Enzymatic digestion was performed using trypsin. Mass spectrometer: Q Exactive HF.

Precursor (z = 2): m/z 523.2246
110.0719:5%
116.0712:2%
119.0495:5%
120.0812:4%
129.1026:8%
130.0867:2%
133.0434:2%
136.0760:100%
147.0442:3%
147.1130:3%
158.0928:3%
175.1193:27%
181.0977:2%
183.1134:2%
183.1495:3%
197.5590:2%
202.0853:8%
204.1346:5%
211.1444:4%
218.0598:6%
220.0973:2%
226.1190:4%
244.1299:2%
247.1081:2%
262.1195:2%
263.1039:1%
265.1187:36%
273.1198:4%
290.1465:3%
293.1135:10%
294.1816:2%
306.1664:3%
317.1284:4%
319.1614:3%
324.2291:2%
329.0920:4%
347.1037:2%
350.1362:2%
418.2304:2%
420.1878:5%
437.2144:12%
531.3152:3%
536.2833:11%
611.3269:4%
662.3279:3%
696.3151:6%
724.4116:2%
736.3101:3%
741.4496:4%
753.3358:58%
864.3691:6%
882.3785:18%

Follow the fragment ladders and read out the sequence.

The precursor ion at m/z 523.2246 carries charge 2+, so its neutral mass is 1044.435 Da.

Series: y; read from: C-terminus; start: water plus a proton (19.018):
y1 175.1193: +156.1015 = R
y2 290.1465: +115.0272 = D
y3 437.2144: +147.0679 = F
y4 536.2833: +99.0689 = V
y5 696.3151: +160.0318 = C(+57.02)
y6 753.3358: +57.0207 = G
y7 882.3785: +129.0427 = E
Subtract the last y ion from the whole peptide (MH+): 163.06 = Y

b series, N-terminal end first, starting from the mass of a proton (1.007):
b2 293.1135: +292.1062 = a gap that may be E + Y (this step gives no order)
b3 350.1362: +57.0227 = G

The assignment is YEGC(+57.02)VFDR, and calculation gives its mass as 1044.433 Da.

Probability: 0.99
Ions assigned:
120.0812 → immonium F
133.0434 → immonium C(cam)
136.0760 → immonium Y
158.0928 → y1-NH3
175.1193 → y1
218.0598 → internal GC(+57.02)
263.1039 → internal FD
265.1187 → a2
273.1198 → y2-NH3
290.1465 → y2
293.1135 → b2
317.1284 → internal GC(+57.02)V
329.0920 → internal EGC(+57.02)-H2O
347.1037 → internal EGC(+57.02)
350.1362 → b3
420.1878 → y3-NH3
437.2144 → y3
536.2833 → y4
696.3151 → y5
736.3101 → y6-NH3
753.3358 → y6
864.3691 → y7-H2O
882.3785 → y7